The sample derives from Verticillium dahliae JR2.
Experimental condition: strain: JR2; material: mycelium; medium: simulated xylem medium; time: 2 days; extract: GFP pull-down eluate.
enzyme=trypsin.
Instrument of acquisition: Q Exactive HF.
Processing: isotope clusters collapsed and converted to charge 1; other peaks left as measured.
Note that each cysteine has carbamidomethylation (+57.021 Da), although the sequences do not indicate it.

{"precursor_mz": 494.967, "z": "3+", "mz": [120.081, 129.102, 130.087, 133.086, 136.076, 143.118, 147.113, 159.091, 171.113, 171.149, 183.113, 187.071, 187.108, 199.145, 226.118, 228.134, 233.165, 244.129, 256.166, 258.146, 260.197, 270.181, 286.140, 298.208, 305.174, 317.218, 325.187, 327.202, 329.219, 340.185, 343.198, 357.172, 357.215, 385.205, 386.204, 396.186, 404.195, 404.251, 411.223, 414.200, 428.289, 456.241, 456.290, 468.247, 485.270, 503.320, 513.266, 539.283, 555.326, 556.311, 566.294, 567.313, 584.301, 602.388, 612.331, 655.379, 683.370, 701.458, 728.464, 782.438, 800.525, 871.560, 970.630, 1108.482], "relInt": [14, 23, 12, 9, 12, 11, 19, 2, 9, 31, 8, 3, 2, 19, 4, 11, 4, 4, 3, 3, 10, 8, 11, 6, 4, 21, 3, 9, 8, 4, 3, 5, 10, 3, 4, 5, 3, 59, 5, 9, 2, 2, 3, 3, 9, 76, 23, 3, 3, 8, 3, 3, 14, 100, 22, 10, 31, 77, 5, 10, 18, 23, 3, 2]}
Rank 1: AGVEGVVAVVVVSGLK, 0.99
Modifications: none; Molecular formula: C67H119N17O20; Theoretical neutral mass: 1481.8817 Da; Taxon: Verticillium dahliae; Observed mass: 1481.879 Da
Fragment assignments:
m/z 129.102: y1-H2O
m/z 130.087: y1-NH3
m/z 143.118: internal VA-CO
m/z 147.113: y1
m/z 171.113: internal VA
m/z 171.149: internal VV-CO
m/z 187.071: internal EG
m/z 187.108: internal VS
m/z 199.145: internal VV
m/z 226.118: internal VSG-H2O
m/z 228.134: b3
m/z 244.129: internal VSG
m/z 256.166: internal GVV
m/z 258.146: internal SGL
m/z 260.197: y2
m/z 270.181: internal VVA
m/z 286.140: internal GVE
m/z 317.218: y3
m/z 327.202: internal GVVA
m/z 343.198: internal VVSG
m/z 357.172: b4
m/z 357.215: internal VSGL
m/z 385.205: internal VEGV
m/z 386.204: a5
m/z 396.186: b5-H2O
m/z 404.251: y4
m/z 414.200: b5
m/z 485.270: a6
m/z 503.320: y5
m/z 513.266: b6
m/z 602.388: y6
m/z 612.331: b7
m/z 655.379: a8
m/z 683.370: b8
m/z 701.458: y7
m/z 782.438: b9
m/z 800.525: y8
m/z 871.560: y9
m/z 970.630: y10